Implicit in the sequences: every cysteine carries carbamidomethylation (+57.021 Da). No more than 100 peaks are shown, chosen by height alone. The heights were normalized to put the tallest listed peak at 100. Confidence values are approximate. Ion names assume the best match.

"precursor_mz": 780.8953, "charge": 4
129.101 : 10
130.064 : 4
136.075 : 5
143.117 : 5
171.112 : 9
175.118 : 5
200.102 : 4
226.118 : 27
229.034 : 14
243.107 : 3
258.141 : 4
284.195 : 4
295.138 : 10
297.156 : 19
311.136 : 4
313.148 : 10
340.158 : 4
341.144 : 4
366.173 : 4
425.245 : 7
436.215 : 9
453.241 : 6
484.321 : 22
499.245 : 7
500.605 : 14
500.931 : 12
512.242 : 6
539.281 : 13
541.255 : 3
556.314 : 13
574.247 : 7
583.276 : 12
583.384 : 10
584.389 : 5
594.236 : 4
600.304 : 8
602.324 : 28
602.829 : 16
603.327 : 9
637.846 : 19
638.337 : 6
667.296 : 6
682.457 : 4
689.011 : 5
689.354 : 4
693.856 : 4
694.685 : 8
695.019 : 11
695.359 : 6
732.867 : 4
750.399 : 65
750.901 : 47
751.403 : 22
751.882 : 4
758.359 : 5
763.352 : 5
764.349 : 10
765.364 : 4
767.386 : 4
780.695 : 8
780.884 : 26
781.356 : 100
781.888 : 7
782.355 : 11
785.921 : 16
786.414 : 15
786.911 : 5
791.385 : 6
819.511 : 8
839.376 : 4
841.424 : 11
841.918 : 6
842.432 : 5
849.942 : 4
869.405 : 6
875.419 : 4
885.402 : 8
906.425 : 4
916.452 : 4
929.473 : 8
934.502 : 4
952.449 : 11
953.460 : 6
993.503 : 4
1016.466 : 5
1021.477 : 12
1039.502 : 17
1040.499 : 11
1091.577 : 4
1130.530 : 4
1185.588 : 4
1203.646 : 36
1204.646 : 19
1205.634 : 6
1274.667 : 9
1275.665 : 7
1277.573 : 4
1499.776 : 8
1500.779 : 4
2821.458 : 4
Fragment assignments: y1 175.12, y4 484.32, y5 583.38, y6 682.46, y7 819.51, y11 1203.65, y11^2 602.32, y12 1274.67, y12^2 637.85, y14 1499.78, y14^2 750.40, y14^3 500.61, y15^2 785.92, y16^2 849.94, y20^3 694.69, b2 171.11, b3 258.14, b6 499.25, b10 839.38, b11 952.45, b12 1039.50, y16-17^2 841.42, b4-18 297.16, b9-18 764.35, b12-18 1021.48, a2 143.12, internal AQ 200.10, internal PQ 226.12, internal SPQ-18 295.14, internal SPQ 313.15, internal PGEG 341.14, internal PQSAQ 512.24, internal PGEGIS 541.26, internal PQSAQA 583.28, y5 13C 584.39, y11^2 13C 602.83, y11^2 13C2 603.33, y20^3 13C 695.02, y20^3 13C2 695.36, y14^2 13C 750.90, y14^2 13C2 751.40, y16-17^2 13C 841.92, b11 13C 953.46, b12 13C 1040.50, y11 13C 1204.65, y12 13C 1275.67, y14 13C 1500.78
First choice: VASGPSPGEGISPQSAQAPQAPGDN[Deamidated]HVVPVLR [85%]; alternatively anything else [15%]
Modified residues: deamidation on N25
Monoisotopic mass: 3119.5636 Da
Precursor error: -3.7 ppm
Intensity explained: 58%
Backbone bonds with an ion: 16 of 31
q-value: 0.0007
Protein: Major vault protein (MVP, Q14764)
Taxon: Homo sapiens

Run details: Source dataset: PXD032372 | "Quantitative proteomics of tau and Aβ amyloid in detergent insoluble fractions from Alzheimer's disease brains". The sample was sourced from Homo sapiens. Sarkosyl-insoluble pellets from frontal cortex of Alzheimer's disease brains were analysed by quantitative proteomics to measure amyloid-beta and tau peptides and their modifications. All runs are from AD brains; there is no control group. Sample details: material: frontal cortex; clinical group: Alzheimer's disease. The sample was digested using trypsin. Instrument: Orbitrap Eclipse; fragmentation: HCD.